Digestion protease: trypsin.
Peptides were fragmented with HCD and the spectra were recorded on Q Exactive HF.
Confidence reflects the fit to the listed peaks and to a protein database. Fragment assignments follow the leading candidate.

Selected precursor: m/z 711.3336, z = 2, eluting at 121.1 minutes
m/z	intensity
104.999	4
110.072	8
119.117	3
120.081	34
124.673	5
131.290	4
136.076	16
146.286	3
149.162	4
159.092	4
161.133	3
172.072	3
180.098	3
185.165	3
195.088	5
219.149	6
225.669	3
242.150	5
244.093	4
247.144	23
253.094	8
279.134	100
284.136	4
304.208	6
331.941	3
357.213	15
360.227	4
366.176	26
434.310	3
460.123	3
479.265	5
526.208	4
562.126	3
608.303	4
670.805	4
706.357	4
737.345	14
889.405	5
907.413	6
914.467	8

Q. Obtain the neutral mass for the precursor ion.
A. Neutral mass: 1420.653 Da; formula: (m/z − 1.00728) × 2.

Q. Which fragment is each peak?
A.
y2 +PY: 279.134
b2 +DH: 253.094
b3 +L: 366.176
b4 +L: 479.265
b5 +E: 608.303
b6 +E: 737.345
b8-H2O: 907.413
Imm-H: 110.072
Imm-F: 120.081
Imm-Y: 136.076

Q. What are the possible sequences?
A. DHLLEESTFAPY
How sure: 99%

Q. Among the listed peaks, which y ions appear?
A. y2.

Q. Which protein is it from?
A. Reticulon-1 (RTN1, Q16799), residues 252 to 263.